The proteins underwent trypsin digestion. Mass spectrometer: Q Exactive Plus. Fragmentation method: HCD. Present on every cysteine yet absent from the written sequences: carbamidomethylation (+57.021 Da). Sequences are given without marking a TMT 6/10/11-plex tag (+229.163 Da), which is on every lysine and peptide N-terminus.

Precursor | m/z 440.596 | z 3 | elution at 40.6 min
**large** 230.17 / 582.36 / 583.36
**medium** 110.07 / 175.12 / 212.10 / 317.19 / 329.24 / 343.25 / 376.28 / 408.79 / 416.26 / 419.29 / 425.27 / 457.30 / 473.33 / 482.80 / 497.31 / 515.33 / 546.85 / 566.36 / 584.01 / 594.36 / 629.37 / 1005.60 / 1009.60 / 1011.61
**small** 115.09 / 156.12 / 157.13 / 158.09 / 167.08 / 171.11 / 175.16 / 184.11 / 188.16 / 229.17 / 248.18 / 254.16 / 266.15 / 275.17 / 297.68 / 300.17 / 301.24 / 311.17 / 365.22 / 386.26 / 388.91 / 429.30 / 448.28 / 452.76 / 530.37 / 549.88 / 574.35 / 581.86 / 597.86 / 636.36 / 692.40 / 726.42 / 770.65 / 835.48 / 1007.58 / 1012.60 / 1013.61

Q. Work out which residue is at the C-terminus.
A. Arginine [R].

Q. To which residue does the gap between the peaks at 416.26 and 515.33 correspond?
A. The distance between the peaks is 99.07, which fits the residue mass of valine (V), 99.07.

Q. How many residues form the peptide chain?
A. 10 residues long.

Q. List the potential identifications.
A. LNHPNVVAAR, probability 0.99

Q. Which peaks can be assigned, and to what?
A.
110.07	imm. H
158.09	y1-NH3
175.12	y1
230.17	whole tag
297.68	b3++
300.17	y3-NH3
311.17	PNV internal
317.19	y3
343.25	b1
416.26	y4
429.30	a2
452.76	b6++
457.30	b2
515.33	y5
566.36	a3
594.36	b3
629.37	y6
726.42	y7

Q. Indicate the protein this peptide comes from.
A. Inhibitor of nuclear factor kappa-B kinase subunit beta (Ikbkb, O88351), residues 68 to 77.